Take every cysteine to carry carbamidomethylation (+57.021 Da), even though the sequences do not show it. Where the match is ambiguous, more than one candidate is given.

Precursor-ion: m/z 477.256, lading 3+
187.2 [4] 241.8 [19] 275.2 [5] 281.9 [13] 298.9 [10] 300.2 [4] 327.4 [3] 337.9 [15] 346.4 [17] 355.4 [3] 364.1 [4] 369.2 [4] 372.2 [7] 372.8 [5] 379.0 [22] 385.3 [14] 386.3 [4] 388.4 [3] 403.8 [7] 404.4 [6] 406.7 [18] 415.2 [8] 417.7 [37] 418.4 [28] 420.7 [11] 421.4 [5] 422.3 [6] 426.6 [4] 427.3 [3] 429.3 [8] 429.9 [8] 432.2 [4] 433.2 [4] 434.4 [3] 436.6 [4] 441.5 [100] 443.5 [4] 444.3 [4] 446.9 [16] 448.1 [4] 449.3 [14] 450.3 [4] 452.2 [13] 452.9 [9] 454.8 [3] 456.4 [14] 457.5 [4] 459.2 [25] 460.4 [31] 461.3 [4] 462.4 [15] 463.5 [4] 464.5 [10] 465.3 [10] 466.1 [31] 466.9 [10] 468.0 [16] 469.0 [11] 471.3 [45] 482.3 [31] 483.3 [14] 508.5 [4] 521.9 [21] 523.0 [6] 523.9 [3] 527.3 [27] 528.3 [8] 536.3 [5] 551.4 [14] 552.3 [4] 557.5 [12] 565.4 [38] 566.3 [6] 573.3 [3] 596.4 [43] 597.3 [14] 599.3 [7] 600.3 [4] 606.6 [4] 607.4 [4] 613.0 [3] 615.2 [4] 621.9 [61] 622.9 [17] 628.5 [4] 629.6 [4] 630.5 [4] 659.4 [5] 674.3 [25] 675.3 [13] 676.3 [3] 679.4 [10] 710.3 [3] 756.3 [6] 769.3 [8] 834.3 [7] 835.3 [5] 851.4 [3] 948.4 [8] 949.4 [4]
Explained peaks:
* 385.3 = y3
* 482.3 = y4
* 241.8 = y4(2+)
* 596.4 = y5
* 298.9 = y5(2+)
* 756.3 = y6
* 379.0 = y6(2+)
* 452.2 = y7(2+)
* 456.4 = b3
* 527.3 = b4
* 674.3 = b5
* 337.9 = b5(2+)
* 834.3 = b6
* 417.7 = b6(2+)
* 948.4 = b7
* 465.3 = y4-NH3
* 471.3 = prec-H2O(3+)
* 386.3 = y3+i
* 457.5 = b3+i
* 483.3 = y4+i
* 528.3 = b4+i
* 597.3 = y5+i
* 675.3 = b5+i
* 835.3 = b6+i
* 949.4 = b7+i
Possible peptides: {"RWLAFCNPPLR": "99%"}
Modifications: only the fixed ones
Formula: C66H100N20O14S
Monoisotopic mass: 1428.7449 Da
Intensity explained: 34%

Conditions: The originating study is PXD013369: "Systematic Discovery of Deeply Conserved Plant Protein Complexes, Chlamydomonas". Sample origin: Chlamydomonas reinhardtii. Sample details: run type: fraction series; material: whole cells; fraction: 50. The sample was digested using trypsin. Peptides were fragmented with CID. Fragment masses are of low resolution, good to about 0.5 m/z.